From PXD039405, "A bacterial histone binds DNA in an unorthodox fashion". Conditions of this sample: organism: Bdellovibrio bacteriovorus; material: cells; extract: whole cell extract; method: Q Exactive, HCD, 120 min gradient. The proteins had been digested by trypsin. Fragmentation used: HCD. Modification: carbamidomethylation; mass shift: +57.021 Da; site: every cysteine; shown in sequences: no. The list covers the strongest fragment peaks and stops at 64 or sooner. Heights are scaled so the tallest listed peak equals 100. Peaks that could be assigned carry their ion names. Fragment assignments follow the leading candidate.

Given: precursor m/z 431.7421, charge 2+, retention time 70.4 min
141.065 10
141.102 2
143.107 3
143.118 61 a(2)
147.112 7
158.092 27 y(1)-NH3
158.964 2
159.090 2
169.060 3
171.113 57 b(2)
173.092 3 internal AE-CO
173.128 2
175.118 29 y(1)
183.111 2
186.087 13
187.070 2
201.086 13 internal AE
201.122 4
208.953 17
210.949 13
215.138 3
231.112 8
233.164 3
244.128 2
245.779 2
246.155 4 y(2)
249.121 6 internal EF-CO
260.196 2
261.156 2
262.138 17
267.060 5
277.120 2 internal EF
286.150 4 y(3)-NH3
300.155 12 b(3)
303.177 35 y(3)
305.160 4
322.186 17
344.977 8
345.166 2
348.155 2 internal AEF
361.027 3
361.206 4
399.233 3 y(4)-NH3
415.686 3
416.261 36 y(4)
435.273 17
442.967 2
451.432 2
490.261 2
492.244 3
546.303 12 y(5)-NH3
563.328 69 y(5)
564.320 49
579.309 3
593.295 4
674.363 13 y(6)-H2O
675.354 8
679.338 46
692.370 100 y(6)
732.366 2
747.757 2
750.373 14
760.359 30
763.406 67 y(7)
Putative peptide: VAEFLGAR
Probability: 0.99
PTMs: none
Elemental formula: C39H63N11O11
Calculated monoisotopic mass: 861.4709 Da
Mass error: -1.4 ppm
Backbone bonds with an ion: 7 of 7
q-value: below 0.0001
Protein: Cysteine desulfurase (B9G79_17370, A0A1Z3NCM2)
Measured neutral mass: 861.470 Da
Residues whose order the peaks leave open: none